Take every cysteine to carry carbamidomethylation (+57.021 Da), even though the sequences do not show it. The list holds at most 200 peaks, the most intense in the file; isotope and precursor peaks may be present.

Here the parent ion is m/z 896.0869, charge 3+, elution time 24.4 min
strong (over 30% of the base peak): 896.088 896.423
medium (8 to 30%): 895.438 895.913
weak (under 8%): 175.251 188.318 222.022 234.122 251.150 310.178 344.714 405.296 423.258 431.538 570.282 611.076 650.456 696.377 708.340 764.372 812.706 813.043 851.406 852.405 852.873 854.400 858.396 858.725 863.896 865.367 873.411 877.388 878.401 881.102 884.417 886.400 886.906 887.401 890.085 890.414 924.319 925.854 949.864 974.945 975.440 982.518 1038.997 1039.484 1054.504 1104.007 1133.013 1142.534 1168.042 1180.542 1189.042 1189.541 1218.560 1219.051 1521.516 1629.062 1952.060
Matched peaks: 251.150 = b2 | 310.178 = y2 | 423.258 = y3 | 708.340 = b11++ | 812.706 = y20+++ | 813.043 = y20+++ isotope | 852.873 = b13++ | 858.396 = y21+++ | 858.725 = y21+++ isotope | 890.085 = precursor-H2O+++ | 890.414 = precursor-H2O+++ isotope | 896.088 = precursor+++ | 896.423 = precursor+++ isotope | 974.945 = y16++ | 975.440 = y16++ isotope | 982.518 = y9 | 1038.997 = y17++ | 1142.534 = y10 | 1168.042 = y19++ | 1180.542 = b20-NH3++ | 1189.042 = b20++ | 1189.541 = b20++ isotope | 1218.560 = y20++ | 1219.051 = y20++ isotope
Proposed sequence: IHTEEKPYKCEECGSSNLTIYK (90%)
Mods: only the fixed ones | Calculated monoisotopic mass: 2685.2415 Da | Precursor error: -1.0 ppm | Intensity explained: 74% | Neutral mass: 2685.239 Da

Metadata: The sample: run type: standard. Peptide fragmentation: HCD. These are synthetic peptides, not a digest.